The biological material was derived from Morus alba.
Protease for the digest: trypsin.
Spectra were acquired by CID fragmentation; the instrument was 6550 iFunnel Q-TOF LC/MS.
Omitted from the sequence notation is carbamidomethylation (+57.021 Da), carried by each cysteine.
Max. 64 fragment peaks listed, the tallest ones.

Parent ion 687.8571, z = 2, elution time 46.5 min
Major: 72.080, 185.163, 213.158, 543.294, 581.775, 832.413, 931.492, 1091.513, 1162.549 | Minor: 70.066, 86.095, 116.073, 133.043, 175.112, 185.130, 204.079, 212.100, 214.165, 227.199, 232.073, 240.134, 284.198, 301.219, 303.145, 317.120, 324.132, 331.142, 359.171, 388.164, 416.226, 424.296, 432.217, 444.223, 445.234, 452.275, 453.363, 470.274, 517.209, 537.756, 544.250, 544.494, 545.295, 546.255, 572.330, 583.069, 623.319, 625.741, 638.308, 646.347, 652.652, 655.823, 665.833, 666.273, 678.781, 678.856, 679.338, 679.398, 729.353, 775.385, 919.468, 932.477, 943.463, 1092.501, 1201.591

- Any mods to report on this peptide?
  The answer is no.

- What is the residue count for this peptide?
  Its length is 12 residues.

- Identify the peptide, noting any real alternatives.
  - VIACVGETLEQR: almost certain

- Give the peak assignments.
  imm(V) = 72.080, imm(L/I) = 86.095, imm(C(cam)) = 133.043, a(2) = 185.163, internal AC-CO = 204.079, b(2) = 213.158, internal AC = 232.073, b(3) = 284.198, internal ACV = 331.142, internal ACVG = 388.164, a(4) = 416.226, y(3) = 432.217, b(4) = 444.223, y(9)-NH3 2+ = 537.756, b(5) = 543.294, y(4) = 545.295, y(9) 2+ = 546.255, y(10) 2+ = 581.775, y(11) 2+ = 638.308, y(5) = 646.347, parent-H2O 2+ = 678.856, parent-NH3 2+ = 679.338, b(7) = 729.353, y(6) = 775.385, y(7) = 832.413, y(8) = 931.492, y(9) = 1091.513, y(10) = 1162.549

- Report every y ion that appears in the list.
  y3, y4, y5, y6, y7, y8, y9, y10 and y11.

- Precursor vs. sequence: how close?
  Error +1.7 ppm vs. calculated m/z 687.8559.